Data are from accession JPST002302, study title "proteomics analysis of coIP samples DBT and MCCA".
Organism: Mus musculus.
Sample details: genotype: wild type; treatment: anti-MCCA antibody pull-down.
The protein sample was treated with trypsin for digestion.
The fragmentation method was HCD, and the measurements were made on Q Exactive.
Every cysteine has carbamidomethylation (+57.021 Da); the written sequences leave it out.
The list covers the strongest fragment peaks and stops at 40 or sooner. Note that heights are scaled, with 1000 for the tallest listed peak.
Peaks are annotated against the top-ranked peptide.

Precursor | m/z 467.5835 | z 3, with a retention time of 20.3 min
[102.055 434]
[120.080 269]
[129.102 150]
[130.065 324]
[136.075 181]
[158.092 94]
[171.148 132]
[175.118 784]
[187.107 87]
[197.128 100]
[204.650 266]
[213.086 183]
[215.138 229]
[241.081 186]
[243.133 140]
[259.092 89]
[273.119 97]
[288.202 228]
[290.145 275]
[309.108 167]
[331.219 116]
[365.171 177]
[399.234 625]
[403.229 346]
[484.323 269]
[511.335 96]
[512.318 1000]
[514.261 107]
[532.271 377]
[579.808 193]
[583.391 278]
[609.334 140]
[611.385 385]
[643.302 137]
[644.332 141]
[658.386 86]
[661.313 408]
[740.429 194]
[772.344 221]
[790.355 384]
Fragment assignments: 175.118 -> y1 +R | 290.145 -> y2 +D | 403.229 -> y3 +L | 532.271 -> y4 +E | 661.313 -> y5 +E | 790.355 -> y6 +E | 399.234 -> b3 +RIQ[Deamidated] | 512.318 -> b4 +L | 611.385 -> b5 +V | 740.429 -> b6 +E | 158.092 -> y1-17 | 273.119 -> y2-17 | 514.261 -> y4-18 | 643.302 -> y5-18 | 772.344 -> y6-18 | 484.323 -> a4 | 583.391 -> a5 | 215.138 -> IQ[Deamidated]-28 internal | 241.081 -> EE-18 internal | 243.133 -> IQ[Deamidated] internal | 259.092 -> EE internal | 102.055 -> Imm-E
Call: RIQ[Deamidated]LVEEELDR (firm, 98%)
Mods: deamidation on Q3; Calculated mass: 1399.7307 Da; Error: -1.5 ppm; Matched intensity: 70%; Backbone bonds with an ion: 8 of 10; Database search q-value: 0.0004; Precursor neutral mass: 1399.729 Da